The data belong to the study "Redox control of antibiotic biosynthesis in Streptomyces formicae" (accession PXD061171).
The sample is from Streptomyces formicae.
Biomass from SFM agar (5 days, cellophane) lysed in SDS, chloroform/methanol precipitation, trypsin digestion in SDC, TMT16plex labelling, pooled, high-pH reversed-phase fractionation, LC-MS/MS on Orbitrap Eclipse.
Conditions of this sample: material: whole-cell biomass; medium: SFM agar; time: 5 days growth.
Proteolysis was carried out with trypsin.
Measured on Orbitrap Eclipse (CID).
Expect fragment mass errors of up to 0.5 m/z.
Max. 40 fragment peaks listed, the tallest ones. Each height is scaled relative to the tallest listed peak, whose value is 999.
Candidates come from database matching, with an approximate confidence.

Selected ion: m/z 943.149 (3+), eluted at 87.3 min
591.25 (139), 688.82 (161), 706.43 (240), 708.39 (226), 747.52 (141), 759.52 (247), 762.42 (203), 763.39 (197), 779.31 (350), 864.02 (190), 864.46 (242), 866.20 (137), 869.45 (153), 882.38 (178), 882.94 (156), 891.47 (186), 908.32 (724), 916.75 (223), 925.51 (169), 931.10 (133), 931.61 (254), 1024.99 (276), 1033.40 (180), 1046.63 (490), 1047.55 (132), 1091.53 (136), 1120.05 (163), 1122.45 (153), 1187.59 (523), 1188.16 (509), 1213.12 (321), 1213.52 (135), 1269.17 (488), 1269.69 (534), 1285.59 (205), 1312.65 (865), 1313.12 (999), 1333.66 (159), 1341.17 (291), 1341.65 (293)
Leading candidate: [TMTpro]-LELVGETPAGTGIYTIESTHYSGQ (0.90)
Modifications: a TMTpro tag on the N-terminus; Elemental formula: C119[13C]7H196N28[15N]2O43; Backbone bonds with an ion: 11 of 23; Source protein: Uncharacterized protein (KY5_5610, A0A291QGE9); Location: 42-65; Organism: Streptomyces formicae; Observed mass: 2826.425 Da
Fragment matches: y(5)+ at 591.25, b(12)-H2O++ at 706.43, b(4)+ at 759.52, y(7)+ at 779.31, y(17)-H2O++ at 882.38, y(17)++ at 891.47, y(8)+ at 908.32, b(17)++ at 1024.99, b(7)+ at 1046.63, b(7)+ isotope at 1047.55, y(10)+ at 1122.45, b(20)++ at 1187.59, b(21)++ at 1269.17, y(11)+ at 1285.59, b(22)++ at 1313.12, b(23)++ at 1341.65